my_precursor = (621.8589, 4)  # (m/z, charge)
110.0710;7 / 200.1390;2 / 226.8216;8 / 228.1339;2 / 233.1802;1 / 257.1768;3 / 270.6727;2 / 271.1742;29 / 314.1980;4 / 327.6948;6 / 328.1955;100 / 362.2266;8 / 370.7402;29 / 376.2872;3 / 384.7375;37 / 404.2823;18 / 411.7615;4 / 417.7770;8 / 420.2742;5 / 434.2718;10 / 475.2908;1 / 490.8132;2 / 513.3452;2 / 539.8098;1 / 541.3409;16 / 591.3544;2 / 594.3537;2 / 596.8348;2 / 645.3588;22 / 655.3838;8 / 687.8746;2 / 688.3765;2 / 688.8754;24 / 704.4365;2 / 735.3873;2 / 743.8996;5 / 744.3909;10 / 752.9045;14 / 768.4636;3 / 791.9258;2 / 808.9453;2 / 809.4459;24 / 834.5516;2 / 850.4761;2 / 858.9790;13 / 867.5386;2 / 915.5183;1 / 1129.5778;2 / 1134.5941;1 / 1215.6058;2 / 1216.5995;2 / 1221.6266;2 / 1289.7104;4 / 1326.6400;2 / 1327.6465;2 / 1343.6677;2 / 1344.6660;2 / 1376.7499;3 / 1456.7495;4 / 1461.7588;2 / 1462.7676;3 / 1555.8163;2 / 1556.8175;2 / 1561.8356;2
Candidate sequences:
- [TMTpro]-VHNIVLQSPNEDLNK[TMTpro]R	0.99
PTMs: a TMTpro tag on the N-terminus and a TMTpro tag on K15
Chemical formula: C96[13C]14H184N28[15N]4O32
Mass error: -1.6 ppm
Share of listed intensity explained: 77%
Bonds covered: 12 of 15
Protein: Bacterial surface antigen (Bd2495, Q6MKB1)
Protein positions: 175-190
Organism: Bdellovibrio bacteriovorus
Precursor neutral mass: 2483.406 Da
Fragment annotation:
b3++ 328.1955
b4++ 384.7375
b2++ 271.1742
y11++ 809.4459
y9++ 688.8754
y8++ 645.3588
b1 404.2823
b2 541.3409
y10++ 752.9045
y12++ 858.9790
y10-NH3++ 744.3909
b5++ 434.2718
y4++ 417.7770
b3 655.3838
H immonium 110.0710
y10-H2O++ 743.8996
y8 1289.7104
y9 1376.7499
b4 768.4636
a1 376.2872
int NI-CO 200.1390
a2 513.3452
y4 834.5516
b5 867.5386
y7++ 596.8348
y3-NH3 704.4365
b6++ 490.8132
int NI 228.1339
y6++ 539.8098
y5++ 475.2908
y13++ 915.5183

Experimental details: Derived from Bdellovibrio bacteriovorus HD100. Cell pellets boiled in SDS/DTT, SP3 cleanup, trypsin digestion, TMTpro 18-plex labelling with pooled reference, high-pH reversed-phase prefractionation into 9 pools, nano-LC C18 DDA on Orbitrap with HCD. Experimental condition: strain: HD100 and K-12 MG1655; material: cell pellet; genotype: wild type; medium: Ca/HEPES buffer. The protease used was trypsin. The measurements were made on Orbitrap Fusion Lumos.